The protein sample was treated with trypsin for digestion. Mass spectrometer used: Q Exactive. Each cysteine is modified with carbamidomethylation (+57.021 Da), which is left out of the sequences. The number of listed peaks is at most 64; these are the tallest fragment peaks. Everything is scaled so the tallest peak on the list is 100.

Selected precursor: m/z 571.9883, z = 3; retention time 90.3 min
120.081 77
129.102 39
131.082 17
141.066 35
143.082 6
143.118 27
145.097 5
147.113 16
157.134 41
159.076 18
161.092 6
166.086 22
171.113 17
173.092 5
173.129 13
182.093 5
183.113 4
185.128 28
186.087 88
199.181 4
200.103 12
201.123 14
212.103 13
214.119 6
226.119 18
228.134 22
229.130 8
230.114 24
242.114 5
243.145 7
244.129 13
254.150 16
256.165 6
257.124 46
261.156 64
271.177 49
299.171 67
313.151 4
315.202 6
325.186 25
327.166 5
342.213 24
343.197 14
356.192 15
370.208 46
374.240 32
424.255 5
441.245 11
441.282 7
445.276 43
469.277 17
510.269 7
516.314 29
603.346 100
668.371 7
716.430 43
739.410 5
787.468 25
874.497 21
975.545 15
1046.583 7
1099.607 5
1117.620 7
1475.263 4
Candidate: GGAIAVQAATSALSAALNK (0.99)
Molecular formula: C73H128N22O25
Monoisotopic mass: 1712.9421 Da
Bonds covered: 16 of 18
Neutral mass: 1712.943 Da
Identified fragments:
ion	m/z
y1 +K	147.113
y2 +N	261.156
y2++	131.082
y3 +L	374.240
y4 +A	445.276
y5 +A	516.314
y6 +S	603.346
y7 +L	716.430
y8 +A	787.468
y9 +S	874.497
y10 +T	975.545
y11 +A	1046.583
y12 +A	1117.620
b3 +GGA	186.087
b4 +I	299.171
b5 +A	370.208
b6 +V	469.277
b8 +QA	668.371
b9 +A	739.410
y1-H2O	129.102
y2-H2O	243.145
y2-NH3	244.129
y12-H2O	1099.607
a4	271.177
a5	342.213
a6	441.282
SA-H2O internal	141.066
AA internal	143.082
AV-CO internal	143.118
AT-CO internal	145.097
AI-CO internal	157.134
SA internal	159.076
AV internal	171.113
AT internal	173.092
LS-CO internal	173.129
LS-H2O internal	183.113
AI internal	185.128
QA internal	200.103
LS internal	201.123
SAA-H2O internal	212.103
VQ internal	228.134
SAA internal	230.114
AIA internal	256.165
ALSA internal	343.197